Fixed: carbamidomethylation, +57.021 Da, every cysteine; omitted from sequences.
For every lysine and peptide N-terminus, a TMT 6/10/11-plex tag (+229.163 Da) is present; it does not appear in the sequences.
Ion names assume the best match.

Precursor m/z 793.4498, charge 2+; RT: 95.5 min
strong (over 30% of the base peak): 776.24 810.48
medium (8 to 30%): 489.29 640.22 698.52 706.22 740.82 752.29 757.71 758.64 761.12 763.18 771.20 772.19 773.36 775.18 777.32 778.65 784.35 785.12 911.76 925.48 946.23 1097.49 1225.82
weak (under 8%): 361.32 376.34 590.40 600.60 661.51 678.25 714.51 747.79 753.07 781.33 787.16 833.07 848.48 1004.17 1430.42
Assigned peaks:
361.32 b1
489.29 b2
590.40 b3
640.22 y6
661.51 b4
776.24 b5
777.32 b5+i
784.35 parent-H2O(2+)
810.48 y8
833.07 b6
925.48 y9
946.23 b7
1097.49 y11
1225.82 y12
First choice: MQTADGLPVGVLR (almost certain, 99%)
Modifications: only the fixed ones
Formula: C66[13C]4H121N18[15N]O20S
Explained intensity: 55%
Cleavages seen: 7 of 12
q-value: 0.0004
Neutral mass: 1584.885 Da

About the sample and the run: Taxonomy: Mus musculus. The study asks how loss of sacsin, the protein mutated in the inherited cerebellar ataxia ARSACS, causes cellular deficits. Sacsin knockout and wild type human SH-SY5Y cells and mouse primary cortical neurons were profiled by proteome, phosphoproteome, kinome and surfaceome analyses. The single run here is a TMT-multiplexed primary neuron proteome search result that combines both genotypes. For digestion, trypsin was used. How were the ions fragmented? By CID. Fragment masses are of low resolution, good to about 0.5 m/z.